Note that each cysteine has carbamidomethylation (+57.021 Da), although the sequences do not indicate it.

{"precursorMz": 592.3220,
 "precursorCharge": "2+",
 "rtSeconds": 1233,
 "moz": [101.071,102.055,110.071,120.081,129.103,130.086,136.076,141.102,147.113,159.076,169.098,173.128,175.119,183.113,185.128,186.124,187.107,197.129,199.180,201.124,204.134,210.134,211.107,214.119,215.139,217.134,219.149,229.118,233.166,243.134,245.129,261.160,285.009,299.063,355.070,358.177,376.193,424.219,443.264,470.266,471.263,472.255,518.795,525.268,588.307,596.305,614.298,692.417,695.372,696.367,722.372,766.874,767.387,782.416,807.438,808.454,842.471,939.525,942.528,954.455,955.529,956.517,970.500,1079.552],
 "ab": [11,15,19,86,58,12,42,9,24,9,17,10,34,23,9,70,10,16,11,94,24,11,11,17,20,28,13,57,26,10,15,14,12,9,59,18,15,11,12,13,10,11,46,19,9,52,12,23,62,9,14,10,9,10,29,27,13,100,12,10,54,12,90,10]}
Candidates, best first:
1. EVFIVATGYKG, confident
Chemical formula: C56H86N12O16
Observed mass: 1182.629 Da
Order not fixed by the main ion series: E1-V2, G8-Y9, K10-G11
Peak annotations: 102.06 (a1); 120.08 (F immonium); 136.08 (Y immonium); 159.08 (int TG); 186.12 (y2-H2O); 187.11 (y2-NH3); 201.12 (a2); 204.13 (y2); 211.11 (b2-H2O); 229.12 (b2); 233.17 (int FI-CO); 261.16 (int FI); 358.18 (b3-H2O); 376.19 (b3); 424.22 (y4); 471.26 (b4-H2O); 518.80 (y10-H2O(2+)); 525.27 (y5); 596.31 (y6); 695.37 (y7); 808.45 (y8); 955.53 (y9)

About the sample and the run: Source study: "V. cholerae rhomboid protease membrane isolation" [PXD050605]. The biological material was derived from Vibrio cholerae O1 biovar El Tor str. N16961. Experimental condition: strain: N16961; material: membrane fraction; fraction: gel band 10. enzyme=trypsin. The instrument was Orbitrap Fusion Lumos.